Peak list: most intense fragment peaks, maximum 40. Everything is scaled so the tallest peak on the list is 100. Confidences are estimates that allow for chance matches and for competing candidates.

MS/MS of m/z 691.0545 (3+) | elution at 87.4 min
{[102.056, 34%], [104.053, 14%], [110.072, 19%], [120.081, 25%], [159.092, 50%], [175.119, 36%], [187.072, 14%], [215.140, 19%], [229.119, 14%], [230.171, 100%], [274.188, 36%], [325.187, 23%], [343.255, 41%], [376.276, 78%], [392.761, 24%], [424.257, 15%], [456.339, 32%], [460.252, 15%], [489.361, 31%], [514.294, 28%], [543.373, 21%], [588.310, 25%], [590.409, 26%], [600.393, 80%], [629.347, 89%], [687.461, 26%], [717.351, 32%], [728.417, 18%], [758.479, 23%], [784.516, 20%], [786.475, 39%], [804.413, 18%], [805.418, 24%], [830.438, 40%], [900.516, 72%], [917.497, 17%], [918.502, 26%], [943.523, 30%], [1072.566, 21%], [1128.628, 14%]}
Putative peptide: [TMT6plex]-LISGWNVEILEQGEVR
Reliability: 99%
PTMs: a TMT 6/10/11-plex tag on the N-terminus
Molecular formula: C90[13C]4H152N23[15N]O28
Precursor error: +5.0 ppm
Cleavages seen: 14 of 15
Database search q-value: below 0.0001
Source protein: Myomesin-3 (Myom3, A2ABU4)
Species: Mus musculus
Neutral mass: 2070.142 Da
Stretches of unproven order: G13-E14
Labelled peaks: 175.119 y1 +R, 274.188 y2 +V, 460.252 y4 +GE, 588.310 y5 +Q, 717.351 y6 +E, 830.438 y7 +L, 943.523 y8 +I, 1072.566 y9 +E, 343.255 b1 +[TMT6plex]-L, 456.339 b2 +I, 543.373 b3 +S, 600.393 b4 +G, 786.475 b5 +W, 900.516 b6 +N, 1128.628 b8 +VE, 758.479 a5, 187.072 GE internal, 229.119 VE internal, 102.056 immonium E, 159.092 immonium W, 230.171 cleaved tag

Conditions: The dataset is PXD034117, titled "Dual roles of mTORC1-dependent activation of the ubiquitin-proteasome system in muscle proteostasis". Sample from Mus musculus. Sample conditions: material: skeletal muscle. The sample was digested using trypsin. MS/MS acquired on Q Exactive HF.